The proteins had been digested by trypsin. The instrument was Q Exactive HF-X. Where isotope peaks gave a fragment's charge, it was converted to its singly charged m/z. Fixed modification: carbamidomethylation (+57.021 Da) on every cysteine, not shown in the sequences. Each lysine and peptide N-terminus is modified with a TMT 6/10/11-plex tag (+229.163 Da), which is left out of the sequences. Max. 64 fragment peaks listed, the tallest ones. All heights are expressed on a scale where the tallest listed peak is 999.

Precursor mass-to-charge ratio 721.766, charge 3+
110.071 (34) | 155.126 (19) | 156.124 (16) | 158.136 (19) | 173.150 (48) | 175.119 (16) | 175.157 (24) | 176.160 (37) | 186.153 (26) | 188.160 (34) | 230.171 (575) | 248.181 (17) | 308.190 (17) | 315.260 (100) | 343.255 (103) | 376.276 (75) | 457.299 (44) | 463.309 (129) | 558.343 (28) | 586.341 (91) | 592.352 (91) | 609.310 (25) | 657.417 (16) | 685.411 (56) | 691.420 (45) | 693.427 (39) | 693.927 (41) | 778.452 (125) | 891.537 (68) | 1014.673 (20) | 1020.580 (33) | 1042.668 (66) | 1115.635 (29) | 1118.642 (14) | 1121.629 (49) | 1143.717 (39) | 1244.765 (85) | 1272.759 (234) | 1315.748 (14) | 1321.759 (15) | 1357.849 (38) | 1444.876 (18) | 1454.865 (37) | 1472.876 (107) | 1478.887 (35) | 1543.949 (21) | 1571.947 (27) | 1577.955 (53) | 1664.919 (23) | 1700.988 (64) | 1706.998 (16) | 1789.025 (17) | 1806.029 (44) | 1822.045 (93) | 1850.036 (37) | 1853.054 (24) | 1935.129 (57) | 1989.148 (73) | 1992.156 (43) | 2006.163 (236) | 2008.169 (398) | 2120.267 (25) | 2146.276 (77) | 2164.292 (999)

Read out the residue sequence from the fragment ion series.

At charge 3+, a precursor m/z of 721.766 gives a neutral mass of 2162.276 Da.

y series, read from the C-terminus, beginning at water plus a proton (19.018):
y1 376.276: +357.258 = K(+229.16)
y2 463.309: +87.033 = S
y3 592.352: +129.043 = E
y4 691.420: +99.068 = V
y5 778.452: +87.032 = S
y6 891.537: +113.085 = L/I
y7 1020.580: +129.043 = E
y8 1121.629: +101.049 = T
y9 1478.887: +357.258 = K(+229.16)
y10 1577.955: +99.068 = V
y11 1706.998: +129.043 = E
From the final y ion to the full peptide (MH+): 456.29 = a gap that could be A + R, or L/I + N, or Q + V, after taking off the terminal +229.16

b ions read from the N-terminal end; the starting point is a proton (1.007):
b1 343.255: +342.248 = L/I with the terminal +229.16
b2 457.299: +114.044 = N
b3 586.341: +129.042 = E
b4 685.411: +99.070 = V
b5 1042.668: +357.257 = K(+229.16)
b6 1143.717: +101.049 = T
b7 1272.759: +129.042 = E
b9 1472.876: +200.117 = a gap that could be L/I + S, or T + V
b10 1571.947: +99.071 = V
b11 1700.988: +129.041 = E
The gap from the last b ion to the whole peptide (MH+, less water) is 444.28, which corresponds to a gap that could be K(+229.16) + S

Answer: the peptide is INEVKTEISVESK, with calculated mass 2162.277 Da. Telling L from I takes more than these masses.

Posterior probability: 99%
Interpreted peaks: 230.171 is intact tag, 1272.759 is b7, 463.309 is y2, 778.452 is y5, 1472.876 is b9, 343.255 is b1, 315.260 is a1, 586.341 is b3, 592.352 is y3, 1244.765 is a7, 376.276 is y1, 891.537 is y6, 1042.668 is b5, 1700.988 is b11, 685.411 is b4, 1577.955 is y10, 1121.629 is y8, 691.420 is y4, 457.299 is b2, 693.927 is b8++ 13C, 693.427 is b8++, 1143.717 is b6, 1454.865 is b9-H2O, 1478.887 is y9, 1020.580 is y7, 558.343 is a3, 1571.947 is b10, 1543.949 is a10, 1014.673 is a5, 1444.876 is a9, 657.417 is a4, 1706.998 is y11